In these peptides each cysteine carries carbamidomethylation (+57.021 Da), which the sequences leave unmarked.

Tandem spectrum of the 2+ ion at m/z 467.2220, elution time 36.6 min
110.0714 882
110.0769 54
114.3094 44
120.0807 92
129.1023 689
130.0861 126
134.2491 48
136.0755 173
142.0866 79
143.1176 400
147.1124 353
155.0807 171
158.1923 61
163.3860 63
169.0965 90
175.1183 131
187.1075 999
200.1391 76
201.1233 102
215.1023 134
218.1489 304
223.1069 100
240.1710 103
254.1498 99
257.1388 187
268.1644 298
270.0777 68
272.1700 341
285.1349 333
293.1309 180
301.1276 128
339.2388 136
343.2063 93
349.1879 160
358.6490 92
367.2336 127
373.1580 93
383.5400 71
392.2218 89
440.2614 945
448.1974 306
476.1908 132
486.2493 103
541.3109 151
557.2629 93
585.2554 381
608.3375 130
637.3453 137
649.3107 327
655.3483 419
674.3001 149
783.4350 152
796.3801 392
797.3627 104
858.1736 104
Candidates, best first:
* HFYHMAK | very strong
Formula: C44H60N12O9S; Precursor mass error: -3.5 ppm; Explained intensity: 45%; Order not shown by the fragments: none
Peak assignments:
H immonium 110.0714
F immonium 120.0807
y1-H2O+ 129.1023
y1-NH3+ 130.0861
Y immonium 136.0755
y1+ 147.1124
y2-H2O+ 200.1391
y2-NH3+ 201.1233
y2+ 218.1489
a2+ 257.1388
b2+ 285.1349
b4++ 293.1309
y3+ 349.1879
b5++ 358.6490
b3+ 448.1974
y4+ 486.2493
a4+ 557.2629
b4+ 585.2554
y5+ 649.3107
y6+ 796.3801

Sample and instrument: This sample is of Homo sapiens origin. The method of fragmentation was HCD.